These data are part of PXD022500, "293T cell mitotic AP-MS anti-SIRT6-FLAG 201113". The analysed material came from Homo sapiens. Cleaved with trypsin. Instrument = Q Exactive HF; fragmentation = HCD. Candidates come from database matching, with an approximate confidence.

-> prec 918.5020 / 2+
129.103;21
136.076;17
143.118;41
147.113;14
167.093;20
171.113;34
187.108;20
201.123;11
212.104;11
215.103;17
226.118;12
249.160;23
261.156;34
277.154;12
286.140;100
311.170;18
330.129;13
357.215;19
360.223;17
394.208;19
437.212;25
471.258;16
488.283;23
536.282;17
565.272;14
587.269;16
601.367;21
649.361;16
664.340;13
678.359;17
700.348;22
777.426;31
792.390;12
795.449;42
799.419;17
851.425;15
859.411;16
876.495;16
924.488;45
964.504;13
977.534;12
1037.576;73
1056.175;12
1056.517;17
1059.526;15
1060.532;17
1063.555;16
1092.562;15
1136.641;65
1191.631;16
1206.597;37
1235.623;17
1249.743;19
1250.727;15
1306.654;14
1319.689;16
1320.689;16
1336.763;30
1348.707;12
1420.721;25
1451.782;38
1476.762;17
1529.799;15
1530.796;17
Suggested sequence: GLDVDSLVIEH[Carbamidomethyl]IQVNK [probable]
Modifications: carbamidomethylation on H11
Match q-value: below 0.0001
Source protein: Large ribosomal subunit protein uL22 (RPL17, P18621)
Precursor neutral mass: 1834.989 Da
Residues whose order the peaks leave open: G1-L2
Peak assignments: y(1)-H2O+ (129.10), a(2)+ (143.12), y(1)+ (147.11), b(2)+ (171.11), int. DV-CO (187.11), int. SL (201.12), int. DV (215.10), y(2)+ (261.16), b(3)+ (286.14), int. DVD (330.13), y(3)+ (360.22), int. IEH[Carbamidomethyl] (437.21), y(4)-NH3+ (471.26), y(4)+ (488.28), int. VIEH[Carbamidomethyl] (536.28), int. EH[Carbamidomethyl]IQ (565.27), b(6)+ (587.27), y(5)+ (601.37), b(7)+ (700.35), y(6)+ (795.45), b(8)+ (799.42), y(7)+ (924.49), y(8)+ (1037.58), y(9)+ (1136.64), b(11)+ (1235.62), y(10)+ (1249.74), y(11)+ (1336.76), b(12)+ (1348.71), y(12)+ (1451.78), b(13)+ (1476.76)